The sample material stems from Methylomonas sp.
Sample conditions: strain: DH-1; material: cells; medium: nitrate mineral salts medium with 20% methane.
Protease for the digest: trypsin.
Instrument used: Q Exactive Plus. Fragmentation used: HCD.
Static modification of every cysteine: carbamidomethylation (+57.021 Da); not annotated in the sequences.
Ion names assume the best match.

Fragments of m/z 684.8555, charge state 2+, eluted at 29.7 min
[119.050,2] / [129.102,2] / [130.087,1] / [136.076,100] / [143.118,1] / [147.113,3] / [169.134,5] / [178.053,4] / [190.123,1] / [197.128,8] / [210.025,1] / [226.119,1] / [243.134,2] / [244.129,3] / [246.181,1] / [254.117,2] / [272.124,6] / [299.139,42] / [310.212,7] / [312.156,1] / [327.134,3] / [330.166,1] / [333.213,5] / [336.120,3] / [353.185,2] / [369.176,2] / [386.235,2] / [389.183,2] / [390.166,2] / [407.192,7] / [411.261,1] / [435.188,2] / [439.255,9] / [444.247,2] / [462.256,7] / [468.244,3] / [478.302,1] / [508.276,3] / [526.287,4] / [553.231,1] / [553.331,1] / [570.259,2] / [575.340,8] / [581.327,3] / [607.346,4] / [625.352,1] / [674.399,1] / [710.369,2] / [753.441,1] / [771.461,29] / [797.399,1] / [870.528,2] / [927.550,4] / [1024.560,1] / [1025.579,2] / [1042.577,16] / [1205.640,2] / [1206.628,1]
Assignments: y1 +K at 147.113, y2 +V at 246.181, y3 +S at 333.213, y4 +E at 462.256, y5 +I at 575.340, y7 +PV at 771.461, y7++ at 386.235, y8 +V at 870.528, y9 +G at 927.550, y10 +N[+0.9840] at 1042.577, y11 +Y at 1205.640, b2 +YY at 327.134, y1-H2O at 129.102, y1-NH3 at 130.087, y4-H2O at 444.247, y10-H2O at 1024.560, a2 at 299.139, VP-CO internal at 169.134, VP internal at 197.128, IE internal at 243.134, N[+0.9840]GV internal at 272.124, PVI internal at 310.212, IES-H2O internal at 312.156, IES internal at 330.166, YN[+0.9840]G internal at 336.120, N[+0.9840]GVP internal at 369.176, YN[+0.9840]GV internal at 435.188, PVIE internal at 439.255, PVIES internal at 526.287, PVIESV internal at 625.352, imm Y at 136.076
Plausible peptides:
* YYN[+0.9840]GVPVIESVK - 99%
Monoisotopic mass: 1367.6973 Da
Explained intensity: 84%
Measured neutral mass: 1367.696 Da
Residues the ladder does not order: P6-V7